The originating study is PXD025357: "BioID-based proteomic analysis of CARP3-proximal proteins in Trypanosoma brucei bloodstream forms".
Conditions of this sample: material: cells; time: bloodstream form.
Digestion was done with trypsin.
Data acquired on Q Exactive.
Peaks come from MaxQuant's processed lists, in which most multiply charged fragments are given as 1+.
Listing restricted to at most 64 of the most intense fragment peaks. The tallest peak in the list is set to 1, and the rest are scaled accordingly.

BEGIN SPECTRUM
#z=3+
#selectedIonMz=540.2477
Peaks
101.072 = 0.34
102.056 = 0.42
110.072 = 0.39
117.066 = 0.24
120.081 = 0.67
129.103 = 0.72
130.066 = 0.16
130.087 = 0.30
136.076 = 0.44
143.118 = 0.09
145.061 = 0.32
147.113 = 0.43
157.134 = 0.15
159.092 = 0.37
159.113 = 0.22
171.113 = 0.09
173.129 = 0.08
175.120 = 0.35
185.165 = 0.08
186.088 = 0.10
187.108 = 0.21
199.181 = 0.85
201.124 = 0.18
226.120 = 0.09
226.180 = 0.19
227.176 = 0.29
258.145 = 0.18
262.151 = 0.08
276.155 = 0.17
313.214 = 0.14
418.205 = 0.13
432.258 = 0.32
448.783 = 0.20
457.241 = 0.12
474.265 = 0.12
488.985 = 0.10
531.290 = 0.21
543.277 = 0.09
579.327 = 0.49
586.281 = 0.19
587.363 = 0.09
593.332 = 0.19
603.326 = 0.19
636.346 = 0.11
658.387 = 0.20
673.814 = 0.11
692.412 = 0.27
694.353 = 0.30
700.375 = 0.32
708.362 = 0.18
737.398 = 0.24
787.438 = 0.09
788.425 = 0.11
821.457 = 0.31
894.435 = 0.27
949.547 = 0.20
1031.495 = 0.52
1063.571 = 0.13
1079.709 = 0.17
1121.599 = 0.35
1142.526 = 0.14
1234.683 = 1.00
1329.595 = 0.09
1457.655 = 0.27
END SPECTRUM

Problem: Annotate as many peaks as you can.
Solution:
147.113  y1
276.155  y2
593.332  y5
708.362  y6
894.435  y7
1031.495  y8
673.814  y10²⁺
145.061  b2
129.103  y1-H2O
130.087  y1-NH3
258.145  y2-H2O
130.066  y2-NH3²⁺
1142.526  y9-H2O
1329.595  y10-NH3
1457.655  y11-NH3
117.066  a2
101.072  imm Q
102.056  imm E
110.072  imm H
120.081  imm F
159.092  imm W

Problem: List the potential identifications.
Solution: SGQWEHWDGFLEK
Confidence: confident

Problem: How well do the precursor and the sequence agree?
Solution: Theoretical m/z 540.2477; mass error 0.0 ppm.

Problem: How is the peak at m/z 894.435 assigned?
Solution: What appears at m/z 894.435 is y7, namely the last 7 residues (WDGFLEK), charge 1+.

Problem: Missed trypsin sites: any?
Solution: None were missed.